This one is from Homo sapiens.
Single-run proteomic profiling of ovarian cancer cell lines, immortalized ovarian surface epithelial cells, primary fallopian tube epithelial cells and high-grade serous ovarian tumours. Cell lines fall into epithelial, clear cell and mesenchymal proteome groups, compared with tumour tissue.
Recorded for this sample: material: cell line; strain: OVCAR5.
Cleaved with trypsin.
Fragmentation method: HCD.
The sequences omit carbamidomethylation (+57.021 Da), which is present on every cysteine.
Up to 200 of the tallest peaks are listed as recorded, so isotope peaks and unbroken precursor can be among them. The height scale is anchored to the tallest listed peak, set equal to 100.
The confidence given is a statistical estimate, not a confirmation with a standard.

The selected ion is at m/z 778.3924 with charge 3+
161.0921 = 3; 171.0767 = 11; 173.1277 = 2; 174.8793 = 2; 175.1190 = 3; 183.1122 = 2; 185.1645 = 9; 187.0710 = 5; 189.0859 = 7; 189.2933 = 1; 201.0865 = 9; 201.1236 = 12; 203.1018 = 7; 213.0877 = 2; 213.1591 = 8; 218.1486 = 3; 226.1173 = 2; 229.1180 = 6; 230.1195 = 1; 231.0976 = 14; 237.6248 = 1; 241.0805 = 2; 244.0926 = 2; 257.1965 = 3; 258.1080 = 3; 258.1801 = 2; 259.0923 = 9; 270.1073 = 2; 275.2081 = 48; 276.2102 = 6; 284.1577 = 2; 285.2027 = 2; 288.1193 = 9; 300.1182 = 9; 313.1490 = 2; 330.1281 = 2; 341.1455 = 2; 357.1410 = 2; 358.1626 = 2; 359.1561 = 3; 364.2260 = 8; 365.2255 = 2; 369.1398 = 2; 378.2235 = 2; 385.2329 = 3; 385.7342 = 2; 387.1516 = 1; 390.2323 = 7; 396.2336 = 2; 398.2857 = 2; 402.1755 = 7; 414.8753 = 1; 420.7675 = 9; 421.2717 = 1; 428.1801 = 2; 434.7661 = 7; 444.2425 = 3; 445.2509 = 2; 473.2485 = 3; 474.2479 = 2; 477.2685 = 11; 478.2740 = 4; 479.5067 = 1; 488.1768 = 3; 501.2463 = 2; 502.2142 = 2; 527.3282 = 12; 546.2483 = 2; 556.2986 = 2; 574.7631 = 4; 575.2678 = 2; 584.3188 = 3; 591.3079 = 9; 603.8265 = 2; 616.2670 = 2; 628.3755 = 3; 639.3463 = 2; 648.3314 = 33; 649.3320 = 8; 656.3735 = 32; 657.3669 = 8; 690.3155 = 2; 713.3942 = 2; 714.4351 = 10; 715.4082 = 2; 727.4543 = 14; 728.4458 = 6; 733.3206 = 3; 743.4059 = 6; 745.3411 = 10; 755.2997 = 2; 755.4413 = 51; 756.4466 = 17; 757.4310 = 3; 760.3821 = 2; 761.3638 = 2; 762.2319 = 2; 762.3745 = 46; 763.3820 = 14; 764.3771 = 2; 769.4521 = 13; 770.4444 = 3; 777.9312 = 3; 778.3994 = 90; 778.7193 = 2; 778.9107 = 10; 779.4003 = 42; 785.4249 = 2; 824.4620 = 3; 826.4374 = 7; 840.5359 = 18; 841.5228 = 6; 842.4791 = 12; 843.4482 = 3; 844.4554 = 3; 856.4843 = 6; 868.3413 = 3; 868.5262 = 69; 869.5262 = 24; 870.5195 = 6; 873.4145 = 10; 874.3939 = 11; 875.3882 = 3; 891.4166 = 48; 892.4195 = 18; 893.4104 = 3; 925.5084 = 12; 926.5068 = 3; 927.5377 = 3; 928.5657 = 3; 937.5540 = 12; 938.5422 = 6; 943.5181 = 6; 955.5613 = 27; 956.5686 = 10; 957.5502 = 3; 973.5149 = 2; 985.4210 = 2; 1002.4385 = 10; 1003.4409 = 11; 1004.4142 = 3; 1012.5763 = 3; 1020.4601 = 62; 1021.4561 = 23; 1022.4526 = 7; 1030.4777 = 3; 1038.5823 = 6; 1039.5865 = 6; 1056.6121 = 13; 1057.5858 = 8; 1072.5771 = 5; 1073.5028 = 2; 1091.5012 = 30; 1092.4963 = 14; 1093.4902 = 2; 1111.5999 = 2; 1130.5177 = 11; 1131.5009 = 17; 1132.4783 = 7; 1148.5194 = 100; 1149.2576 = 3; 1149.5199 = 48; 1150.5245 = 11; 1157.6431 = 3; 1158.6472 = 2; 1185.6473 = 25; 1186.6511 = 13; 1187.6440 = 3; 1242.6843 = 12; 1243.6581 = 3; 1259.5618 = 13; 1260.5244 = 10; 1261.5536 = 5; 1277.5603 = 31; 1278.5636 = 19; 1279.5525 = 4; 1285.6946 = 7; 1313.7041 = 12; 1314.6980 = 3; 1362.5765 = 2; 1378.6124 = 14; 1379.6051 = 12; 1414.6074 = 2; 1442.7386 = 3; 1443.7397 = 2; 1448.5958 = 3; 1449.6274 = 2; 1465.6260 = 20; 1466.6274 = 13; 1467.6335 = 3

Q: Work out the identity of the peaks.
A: 275.2081 y2, 390.2323 y3, 477.2685 y4, 591.3079 y5, 648.3314 y6, 762.3745 y7, 891.4166 y8, 1020.4601 y9, 1091.5012 y10, 546.2483 y10^2+, 1148.5194 y11, 574.7631 y11^2+, 1277.5603 y12, 1378.6124 y13, 1465.6260 y14, 733.3206 y14^2+, 285.2027 b2, 398.2857 b3, 527.3282 b4, 656.3735 b5, 755.4413 b6, 378.2235 b6^2+, 868.5262 b7, 434.7661 b7^2+, 955.5613 b8, 1056.6121 b9, 1185.6473 b10, 1242.6843 b11, 1313.7041 b12, 1442.7386 b13, 257.1965 y2-18, 258.1801 y2-17, 745.3411 y7-17, 873.4145 y8-18, 874.3939 y8-17, 1002.4385 y9-18, 1003.4409 y9-17, 502.2142 y9-17^2+, 1130.5177 y11-18, 1131.5009 y11-17, 1259.5618 y12-18, 1260.5244 y12-17, 639.3463 b5-17, 937.5540 b8-18, 938.5422 b8-17, 1038.5823 b9-18, 1039.5865 b9-17, 584.3188 b10-18^2+, 628.3755 a5, 840.5359 a7, 161.0921 int(ST-28), 171.0767 int(ST-18), 173.1277 int(LS-28), 183.1122 int(LS-18), 185.1645 int(VL-28), 187.0710 int(EG), 189.0859 int(ST), 201.0865 int(AE), 201.1236 int(LS), 203.1018 int(TE-28), 213.0877 int(TE-18), 213.1591 int(VL), 229.1180 int(EV), 231.0976 int(TE), 241.0805 int(EE-18), 244.0926 int(EN), 258.1080 int(EGA), 259.0923 int(EE), 270.1073 int(TEG-18), 288.1193 int(TEG), 330.1281 int(AEE), 358.1626 int(EEV), 359.1561 int(TEGA), 387.1516 int(EGAE), 230.1195 int(EV) isotope, 276.2102 y2 isotope, 478.2740 y4 isotope, 575.2678 y11^2+ isotope, 649.3320 y6 isotope, 756.4466 b6 isotope, 763.3820 y7 isotope, 869.5262 b7 isotope, 892.4195 y8 isotope, 956.5686 b8 isotope, 1021.4561 y9 isotope, 1022.4526 y9 2nd isotope, 1092.4963 y10 isotope, 1093.4902 y10 2nd isotope, 1149.5199 y11 isotope, 1150.5245 y11 2nd isotope, 1186.6511 b10 isotope, 1187.6440 b10 2nd isotope, 1278.5636 y12 isotope, 1314.6980 b12 isotope, 1379.6051 y13 isotope, 1443.7397 b13 isotope, 1466.6274 y14 isotope, 1467.6335 y14 2nd isotope

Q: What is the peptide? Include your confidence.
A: RKLEEVLSTEGAEENGNSDKK - very strong, 99%

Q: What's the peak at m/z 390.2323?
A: The ion y3 accounts for m/z 390.2323: the last 3 residues (DKK), charge 1+.